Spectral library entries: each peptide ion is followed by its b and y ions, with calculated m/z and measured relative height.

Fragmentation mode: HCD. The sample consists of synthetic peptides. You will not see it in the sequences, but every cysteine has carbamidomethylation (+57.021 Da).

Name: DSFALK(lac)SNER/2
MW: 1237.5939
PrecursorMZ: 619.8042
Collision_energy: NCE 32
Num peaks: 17
175.119 100 y1
203.066 20 b2
304.162 13 y2
350.135 54 b3
353.180 11 y5^2
409.722 6 y6^2
418.204 21 y3
421.172 31 b4
445.241 26 y7^2
505.237 90 y4
518.775 12 y8^2
534.256 14 b5
562.291 2 y9^2
705.353 79 y5
818.437 75 y6
821.404 1 b7
889.474 65 y7

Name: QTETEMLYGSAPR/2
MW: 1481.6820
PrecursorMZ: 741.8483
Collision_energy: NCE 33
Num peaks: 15
175.119 21 y1
230.114 100 b2
272.172 18 y2
343.209 6 y3
359.156 3 b3
430.241 6 y4
487.262 47 y5
650.326 71 y6
720.287 6 b6
763.410 45 y7
894.450 67 y8
1023.493 36 y9
1124.541 44 y10
1308.578 20 b12
1354.631 14 y12

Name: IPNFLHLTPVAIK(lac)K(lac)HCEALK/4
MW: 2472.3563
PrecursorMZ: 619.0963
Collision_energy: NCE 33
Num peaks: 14
147.113 94 y1
211.144 32 b2
253.127 27 y6^3
260.197 30 y2
325.187 13 b3
331.234 20 y3
361.703 66 b6^2
418.245 17 b7^2
468.769 12 b8^2
472.255 46 b4
585.340 17 b5
722.398 100 b6
936.530 28 b8
1203.688 18 b11

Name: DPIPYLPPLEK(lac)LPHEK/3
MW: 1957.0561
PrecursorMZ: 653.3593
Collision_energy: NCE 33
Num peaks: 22
147.113 5 y1
213.087 44 b2
276.155 5 y2
326.171 15 b3
413.214 8 y3
423.224 3 b4
510.267 39 y4
581.827 14 y9^2
586.287 4 b5
623.351 7 y5
630.353 100 y10^2
686.895 3 y11^2
699.371 13 b6
796.424 4 b7
816.953 2 y13^2
823.467 11 y6
952.510 11 y7
1065.594 8 y8
1162.647 28 y9
1259.699 60 y10
1372.783 4 y11
1535.847 1 y12

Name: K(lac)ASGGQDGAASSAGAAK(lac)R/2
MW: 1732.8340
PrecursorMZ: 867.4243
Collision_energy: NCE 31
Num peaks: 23
175.119 100 y1
272.160 19 b2
359.193 18 b3
375.235 14 y2
446.272 18 y3
517.309 1 y4
567.281 4 y12^2
574.331 13 y5
601.294 16 b6
609.273 2 b14^2
645.368 8 y6
731.848 3 y16^2
732.400 2 y7
767.366 13 y17^2
780.368 2 b17^2
819.432 16 y8
890.469 21 y9
961.506 6 y10
1018.528 22 y11
1089.481 7 b12
1133.555 17 y12
1375.656 10 y15
1462.688 1 y16

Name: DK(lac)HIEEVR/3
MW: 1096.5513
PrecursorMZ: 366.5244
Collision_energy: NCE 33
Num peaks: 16
137.597 1 y2^2
175.119 59 y1
227.108 2 b3^2
274.187 100 y2
316.150 3 b2
323.182 1 y5^2
348.172 11 b5^2
391.711 20 y6^2
403.230 54 y3
453.209 27 b3
491.769 2 y7^2
532.273 69 y4
566.293 2 b4
645.357 45 y5
695.336 1 b5
782.416 7 y6

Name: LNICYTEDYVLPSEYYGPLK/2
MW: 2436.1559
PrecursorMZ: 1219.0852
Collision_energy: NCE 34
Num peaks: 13
147.113 10 y1
228.134 71 b2
341.218 25 b3
357.250 17 y3
414.271 48 y4
577.334 32 y5
740.398 22 y6
869.440 8 y7
956.472 6 y8
1053.525 100 y9
1166.609 39 y10
1265.678 11 y11
1543.768 7 y13

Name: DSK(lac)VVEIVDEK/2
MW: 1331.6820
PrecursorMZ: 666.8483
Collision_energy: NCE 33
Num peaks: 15
147.113 18 y1
203.066 4 b2
276.155 27 y2
391.182 30 y3
403.182 85 b3
490.251 31 y4
502.251 14 b4
565.819 3 y9^2
601.319 3 b5
603.335 27 y5
730.362 2 b6
732.377 36 y6
831.446 100 y7
930.514 62 y8
1130.630 7 y9

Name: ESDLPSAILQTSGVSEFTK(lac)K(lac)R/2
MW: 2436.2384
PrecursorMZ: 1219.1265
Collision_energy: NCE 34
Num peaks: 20
175.119 66 y1
332.109 49 b3
375.235 19 y2
445.193 15 b4
575.351 13 y3
676.399 19 y4
700.315 28 b7
813.399 18 b8
823.467 33 y5
952.510 22 y6
1039.542 68 y7
1138.610 10 y8
1195.632 65 y9
1282.664 71 y10
1383.711 95 y11
1511.770 78 y12
1624.854 100 y13
1737.938 26 y14
1808.975 9 y15
1993.060 16 y17

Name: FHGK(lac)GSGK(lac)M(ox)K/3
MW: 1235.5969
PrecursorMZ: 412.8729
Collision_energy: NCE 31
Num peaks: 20
147.113 38 y1
247.636 3 y3^2
271.640 20 b4^2
276.147 34 y4^2
285.135 100 b2
294.148 38 y2
300.150 11 b5^2
319.663 7 y5^2
342.156 12 b3
343.666 11 b6^2
448.231 7 y7^2
494.264 30 y3
542.272 27 b4
545.271 11 y9^2
551.286 78 y4
599.294 18 b5
638.318 15 y5
686.326 3 b6
695.339 32 y6
952.477 1 y8

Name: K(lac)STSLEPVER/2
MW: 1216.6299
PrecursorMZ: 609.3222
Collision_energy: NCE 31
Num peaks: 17
175.119 100 y1
288.155 16 b2
304.162 6 y2
315.166 3 y5^2
371.708 1 y6^2
389.203 12 b3
403.230 3 y3
476.235 3 b4
500.283 41 y4
522.266 3 b9^2
589.319 1 b5
629.325 19 y5
718.362 2 b6
742.409 10 y6
829.441 21 y7
930.489 38 y8
1017.521 22 y9

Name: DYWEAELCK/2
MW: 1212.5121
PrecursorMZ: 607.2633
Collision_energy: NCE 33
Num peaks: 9
147.113 38 y1
279.098 14 b2
307.143 94 y2
420.228 44 y3
465.177 6 b3
549.270 26 y4
620.307 95 y5
749.350 100 y6
935.429 79 y7

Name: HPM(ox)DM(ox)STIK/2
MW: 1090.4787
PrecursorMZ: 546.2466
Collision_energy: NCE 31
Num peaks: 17
147.113 100 y1
235.119 67 b2
249.094 2 b4^2
260.197 15 y2
366.128 3 b6^2
416.652 6 b7^2
448.277 4 y4
477.717 74 y8^2
497.181 6 b4
595.312 23 y5
644.217 6 b5
710.339 8 y6
731.249 1 b6
832.296 16 b7
857.374 11 y7
945.380 8 b8
954.427 32 y8

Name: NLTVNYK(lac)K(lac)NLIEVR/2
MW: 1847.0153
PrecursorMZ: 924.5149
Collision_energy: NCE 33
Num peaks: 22
175.119 28 y1
228.134 53 b2
274.187 39 y2
329.182 21 b3
403.230 38 y3
428.250 5 b4
516.314 20 y4
542.293 2 b5
572.340 2 y8^2
629.398 13 y5
653.872 3 y9^2
705.357 5 b6
743.441 38 y6
905.473 5 b7
943.557 64 y7
1105.589 2 b8
1143.673 61 y8
1306.737 46 y9
1332.716 2 b10
1420.779 100 y10
1519.848 32 y11
1620.896 22 y12